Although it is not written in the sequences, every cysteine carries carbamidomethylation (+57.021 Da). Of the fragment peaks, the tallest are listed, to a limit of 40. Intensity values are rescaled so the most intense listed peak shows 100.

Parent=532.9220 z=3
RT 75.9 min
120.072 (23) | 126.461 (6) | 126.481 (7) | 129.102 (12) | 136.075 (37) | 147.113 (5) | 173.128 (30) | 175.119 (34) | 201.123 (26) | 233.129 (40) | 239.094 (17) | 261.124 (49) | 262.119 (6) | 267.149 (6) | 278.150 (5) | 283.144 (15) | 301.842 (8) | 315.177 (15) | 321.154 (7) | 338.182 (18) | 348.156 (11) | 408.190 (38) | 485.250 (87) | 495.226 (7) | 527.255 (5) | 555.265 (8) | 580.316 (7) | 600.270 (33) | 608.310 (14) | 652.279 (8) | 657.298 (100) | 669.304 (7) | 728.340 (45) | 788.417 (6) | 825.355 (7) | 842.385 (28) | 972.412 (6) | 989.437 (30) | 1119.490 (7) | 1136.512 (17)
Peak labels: y1 (175.119), y2 (338.182), y3 (485.250), y4 (600.270), y5 (657.298), y6 (728.340), y7 (842.385), y8 (989.437), y8++ (495.226), y9 (1136.512), b2 (201.123), b5 (608.310), y2-NH3 (321.154), y7-NH3 (825.355), y8-NH3 (972.412), y9-NH3 (1119.490), a2 (173.128), a5 (580.316), internal-PY-CO (233.129), internal-PY (261.124), internal-FN (262.119), internal-SPY (348.156), internal-PYF (408.190), internal-PYFFN (669.304), immonium Y (136.075)
Ranking:
* ISPYFFNAGDFYR | 99%
PTMs: none
Calculated mass: 1595.7409 Da
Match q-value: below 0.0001
Residues whose order the peaks leave open: I1-S2, P3-Y4

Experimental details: The sample was taken from Sordaria macrospora. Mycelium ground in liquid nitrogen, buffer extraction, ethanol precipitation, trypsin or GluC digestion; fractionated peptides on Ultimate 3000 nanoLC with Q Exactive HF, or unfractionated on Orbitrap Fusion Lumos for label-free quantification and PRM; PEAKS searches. The sample: strain: R19027 (wild type); genotype: wild type; genome: PRJNA391581; material: mycelium; time: 7 days; medium: BMM liquid medium; method: trypsin digestion, pH 8. Peptides were produced with trypsin as the protease.